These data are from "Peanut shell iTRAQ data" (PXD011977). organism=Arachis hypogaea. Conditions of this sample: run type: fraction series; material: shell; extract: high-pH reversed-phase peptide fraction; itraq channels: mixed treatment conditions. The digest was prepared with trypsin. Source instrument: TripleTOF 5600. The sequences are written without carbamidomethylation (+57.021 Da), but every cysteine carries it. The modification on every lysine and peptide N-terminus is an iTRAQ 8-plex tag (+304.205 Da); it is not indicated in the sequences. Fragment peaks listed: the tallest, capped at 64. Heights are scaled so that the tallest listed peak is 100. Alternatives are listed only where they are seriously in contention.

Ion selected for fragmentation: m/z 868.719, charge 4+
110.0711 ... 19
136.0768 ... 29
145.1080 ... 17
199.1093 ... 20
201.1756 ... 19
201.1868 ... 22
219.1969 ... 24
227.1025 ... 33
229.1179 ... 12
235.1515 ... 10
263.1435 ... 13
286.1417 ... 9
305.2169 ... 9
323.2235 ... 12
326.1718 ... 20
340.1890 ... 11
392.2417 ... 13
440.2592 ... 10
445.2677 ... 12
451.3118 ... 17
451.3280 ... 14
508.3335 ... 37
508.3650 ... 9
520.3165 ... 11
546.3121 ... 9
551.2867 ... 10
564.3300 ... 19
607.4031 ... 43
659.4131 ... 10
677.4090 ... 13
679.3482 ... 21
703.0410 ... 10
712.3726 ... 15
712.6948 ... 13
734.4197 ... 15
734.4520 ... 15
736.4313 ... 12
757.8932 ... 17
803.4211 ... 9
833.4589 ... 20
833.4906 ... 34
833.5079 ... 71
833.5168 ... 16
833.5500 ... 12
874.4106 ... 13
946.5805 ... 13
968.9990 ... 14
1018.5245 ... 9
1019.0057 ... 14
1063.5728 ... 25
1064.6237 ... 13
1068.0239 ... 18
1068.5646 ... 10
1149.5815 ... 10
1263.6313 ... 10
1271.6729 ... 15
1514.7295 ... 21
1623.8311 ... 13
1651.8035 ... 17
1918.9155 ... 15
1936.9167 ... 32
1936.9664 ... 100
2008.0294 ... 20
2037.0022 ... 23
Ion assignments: 110.0711 = imm(H), 136.0768 = imm(Y), 227.1025 = internal-PE, 229.1179 = internal-VE, 326.1718 = internal-PEV, 392.2417 = b1, 445.2677 = b2-H2O, 451.3118 = y1, 508.3335 = y2, 546.3121 = b3-H2O, 551.2867 = b13(3+), 564.3300 = b3, 607.4031 = y3, 659.4131 = b4-H2O, 677.4090 = b4, 679.3482 = b17(3+), 712.3726 = b18(3+), 734.4197 = b5, 757.8932 = b12(2+), 833.5079 = y5, 946.5805 = y6, 968.9990 = b16(2+), 1018.5245 = b17(2+), 1063.5728 = b8, 1149.5815 = b19(2+), 1263.6313 = b21(2+), 1271.6729 = b10, 1623.8311 = a13, 1651.8035 = b13, 1918.9155 = b16-H2O, 1936.9664 = b16
Rank 1: SATIGITDHAQDHLGDVVYVELPEVGK - 0.99
Chemical formula: C140[13C]14H247N39[15N]2O49
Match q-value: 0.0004
Protein match: Glycine cleavage system H protein (Ahy_A04g020187, A0A445DHE6)
Residues: 46-72
Species: Arachis hypogaea
Order not shown by the fragments: A2-T3, I6-D8, H9-A10, Q11-D12, L14-D16, V20-E21, P23-E24